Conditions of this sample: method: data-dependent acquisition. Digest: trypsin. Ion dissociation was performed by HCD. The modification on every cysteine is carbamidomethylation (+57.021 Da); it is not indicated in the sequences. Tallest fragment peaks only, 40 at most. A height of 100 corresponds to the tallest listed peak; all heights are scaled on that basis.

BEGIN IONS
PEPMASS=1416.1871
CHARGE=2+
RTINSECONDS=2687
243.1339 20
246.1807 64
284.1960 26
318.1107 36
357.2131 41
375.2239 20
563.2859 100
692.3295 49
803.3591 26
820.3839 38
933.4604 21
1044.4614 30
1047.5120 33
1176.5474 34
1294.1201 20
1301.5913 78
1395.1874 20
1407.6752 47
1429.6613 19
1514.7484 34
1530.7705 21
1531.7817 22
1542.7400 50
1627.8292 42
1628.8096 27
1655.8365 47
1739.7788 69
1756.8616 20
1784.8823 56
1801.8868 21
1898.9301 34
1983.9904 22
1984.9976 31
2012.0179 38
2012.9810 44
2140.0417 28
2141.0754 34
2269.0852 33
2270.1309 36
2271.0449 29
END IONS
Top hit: AVIESENSAERDQLLENLQEGMEVK (almost certain)
Precursor error: -2.1 ppm | Order not fixed by the main ion series: A1-I3, E4-E10, R11-D12, G21-M22, V24-K25
Marked peaks: [(246.1807, "y2"), (375.2239, "y3"), (563.2859, "y5"), (692.3295, "y6"), (820.3839, "y7"), (933.4604, "y8"), (1047.5120, "y9"), (1176.5474, "y10"), (1530.7705, "y13"), (1801.8868, "y15"), (284.1960, "b3"), (1301.5913, "b12"), (1429.6613, "b13"), (1542.7400, "b14"), (1655.8365, "b15"), (1784.8823, "b16"), (1898.9301, "b17"), (2012.0179, "b18"), (2140.0417, "b19"), (2269.0852, "b20"), (357.2131, "y3-H2O"), (803.3591, "y7-NH3"), (1628.8096, "y14-NH3"), (1983.9904, "y17-H2O"), (1984.9976, "y17-NH3"), (1514.7484, "a14"), (1627.8292, "a15"), (1756.8616, "a16"), (1407.6752, "precursor-NH3++"), (243.1339, "int IE"), (318.1107, "int EGM"), (1531.7817, "y13 iso1")]